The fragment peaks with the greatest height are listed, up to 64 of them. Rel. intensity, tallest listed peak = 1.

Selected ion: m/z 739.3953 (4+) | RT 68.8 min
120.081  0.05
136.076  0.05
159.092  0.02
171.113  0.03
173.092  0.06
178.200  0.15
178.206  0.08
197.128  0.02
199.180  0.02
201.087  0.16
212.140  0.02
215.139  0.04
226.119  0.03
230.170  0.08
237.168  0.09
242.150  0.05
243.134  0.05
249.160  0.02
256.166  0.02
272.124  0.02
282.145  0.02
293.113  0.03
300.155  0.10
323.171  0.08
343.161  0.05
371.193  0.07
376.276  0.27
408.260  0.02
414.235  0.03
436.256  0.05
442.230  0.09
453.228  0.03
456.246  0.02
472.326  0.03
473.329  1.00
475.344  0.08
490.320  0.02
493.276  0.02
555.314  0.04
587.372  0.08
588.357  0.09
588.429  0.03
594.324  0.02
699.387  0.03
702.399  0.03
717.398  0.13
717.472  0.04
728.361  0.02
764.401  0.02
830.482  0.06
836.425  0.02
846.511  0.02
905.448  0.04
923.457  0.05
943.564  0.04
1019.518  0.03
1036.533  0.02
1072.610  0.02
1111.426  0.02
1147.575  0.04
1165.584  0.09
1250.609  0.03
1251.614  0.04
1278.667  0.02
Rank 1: AEVAAIYEPPQIGTQNSLELLEDPK[TMT6plex] [99%]
Modified residues: a TMT 6/10/11-plex tag on K25
Chemical formula: C129[13C]4H213N30[15N]O44
Explained intensity: 69%
Protein: Nuclear protein localization protein 4 homolog (Nploc4, P60670)
Location: 268-292
Fragment annotation:
- 473.329: y2
- 376.276: y1
- 201.087: b2
- 717.398: y4
- 300.155: b3
- 237.168: y2++
- 442.230: b5
- 588.357: y3
- 323.171: internal-PPQ
- 230.170: tag ion
- 371.193: b4
- 173.092: a2
- 830.482: y5
- 436.256: internal-PPQI
- 243.134: internal-LE
- 242.150: internal-QI
- 136.076: immonium Y
- 555.314: b6
- 943.564: y6
- 215.139: internal-LE-CO
- 226.119: internal-PQ
- 699.387: y4-H2O
- 293.113: internal-YE
- 171.113: internal-VA
- 414.235: a5
- 493.276: internal-PPQIG
- 594.324: internal-PPQIGT
- 282.145: b3-H2O
- 1072.610: y7
- 256.166: internal-AAI

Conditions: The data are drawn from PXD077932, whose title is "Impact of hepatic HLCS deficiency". Sample: Mus musculus. Recorded for this sample: run type: fraction series; material: liver; genotype: Hlcs floxed; time: 24 h fasted; tmt mix: eGFP-injected control and iCre-injected Hlcs liver knockout; fraction: 19. Protease used: trypsin. For these measurements the instrument was Orbitrap Fusion Lumos and fragmentation was done by HCD.